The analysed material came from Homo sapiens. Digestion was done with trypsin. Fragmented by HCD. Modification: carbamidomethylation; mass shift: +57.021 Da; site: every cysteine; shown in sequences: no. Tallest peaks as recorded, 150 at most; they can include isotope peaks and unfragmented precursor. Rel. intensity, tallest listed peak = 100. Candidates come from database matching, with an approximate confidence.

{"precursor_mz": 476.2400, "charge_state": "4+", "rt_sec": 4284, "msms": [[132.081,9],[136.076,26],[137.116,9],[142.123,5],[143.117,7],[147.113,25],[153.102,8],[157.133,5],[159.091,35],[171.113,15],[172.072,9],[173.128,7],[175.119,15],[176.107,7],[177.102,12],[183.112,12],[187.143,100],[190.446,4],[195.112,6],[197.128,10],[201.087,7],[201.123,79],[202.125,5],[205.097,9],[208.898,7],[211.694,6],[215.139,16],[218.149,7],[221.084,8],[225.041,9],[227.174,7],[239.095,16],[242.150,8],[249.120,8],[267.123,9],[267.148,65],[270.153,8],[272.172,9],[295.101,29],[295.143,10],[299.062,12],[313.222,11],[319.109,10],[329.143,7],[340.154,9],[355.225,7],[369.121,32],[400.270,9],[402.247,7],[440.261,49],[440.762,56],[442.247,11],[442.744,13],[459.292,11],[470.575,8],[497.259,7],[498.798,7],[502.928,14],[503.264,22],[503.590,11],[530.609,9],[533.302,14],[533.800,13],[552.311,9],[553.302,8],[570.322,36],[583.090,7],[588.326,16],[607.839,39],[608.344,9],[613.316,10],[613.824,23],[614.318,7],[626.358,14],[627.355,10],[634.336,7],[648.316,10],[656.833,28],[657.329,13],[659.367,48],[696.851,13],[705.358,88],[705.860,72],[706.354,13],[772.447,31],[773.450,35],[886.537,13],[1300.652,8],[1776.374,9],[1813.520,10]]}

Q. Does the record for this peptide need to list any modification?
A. Nope.

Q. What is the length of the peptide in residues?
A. 15 residues in total.

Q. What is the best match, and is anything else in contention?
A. FFTPPSCWPRPEKPR
Reliability: 0.90
Alternative assignments: none in contention

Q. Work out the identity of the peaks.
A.
705.358,y11^2
705.860,y11^2+i
267.148,a2
440.762,y7^2+i
440.261,y7^2
159.091,imm(W)
656.833,y10^2
503.264,y12^3+i
175.119,y1
502.928,y12^3
626.358,y5
533.302,y8^2
533.800,y8^2+i
657.329,y10^2+i
696.851,y11-NH3^2
295.143,b2
648.316,y10-NH3^2
613.316,y9^2
272.172,y2
400.270,y3
470.575,y11^3